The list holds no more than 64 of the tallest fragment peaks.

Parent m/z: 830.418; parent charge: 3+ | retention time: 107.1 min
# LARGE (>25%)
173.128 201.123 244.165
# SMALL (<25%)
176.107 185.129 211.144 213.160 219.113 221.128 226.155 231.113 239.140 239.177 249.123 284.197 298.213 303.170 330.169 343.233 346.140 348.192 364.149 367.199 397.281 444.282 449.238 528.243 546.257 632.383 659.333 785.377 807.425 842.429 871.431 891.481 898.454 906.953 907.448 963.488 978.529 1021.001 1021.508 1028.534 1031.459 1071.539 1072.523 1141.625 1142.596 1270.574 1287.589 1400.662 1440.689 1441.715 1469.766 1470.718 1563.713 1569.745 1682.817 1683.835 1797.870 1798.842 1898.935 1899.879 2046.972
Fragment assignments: y2 244.17, y3 343.23, y6 632.38, y8 891.48, y9 1028.53, y10 1141.63, y13 1469.77, y15 1683.84, y15^2 842.43, y16^2 906.95, y17^2 963.49, y18^2 1021.00, y19^2 1071.54, b2 201.12, b3 348.19, b4 449.24, y2-H2O 226.16, y16-NH3^2 898.45, b5-H2O 546.26, b6-H2O 659.33, a2 173.13, VL internal 213.16, AF internal 219.11, FT-CO internal 221.13, FT-H2O internal 231.11, FT internal 249.12, FTD-H2O internal 346.14, FTD internal 364.15, y16^2 iso1 907.45, y18^2 iso1 1021.51
Interpretation: SLFTDLEAE[Methyl]NDVLHC[Carbamidomethyl]VAFAVPK
Confidence: moderate, 80%
Could also be: SLFTDLEAEND[Methyl]VLHC[Carbamidomethyl]VAFAVPK, very low, 5%
Source protein: Alpha-2-macroglobulin (A2M, P01023); Position in protein: 72-93; Protein's organism: Homo sapiens; Precursor neutral mass: 2488.232 Da

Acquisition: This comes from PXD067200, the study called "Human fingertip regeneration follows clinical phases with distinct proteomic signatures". Organism: Homo sapiens. The sample: material: wound fluid; clinical group: fingertip amputation wound; treatment: silicone finger cap. Cleavage enzyme: trypsin. Measurements were performed with Q Exactive HF as the instrument.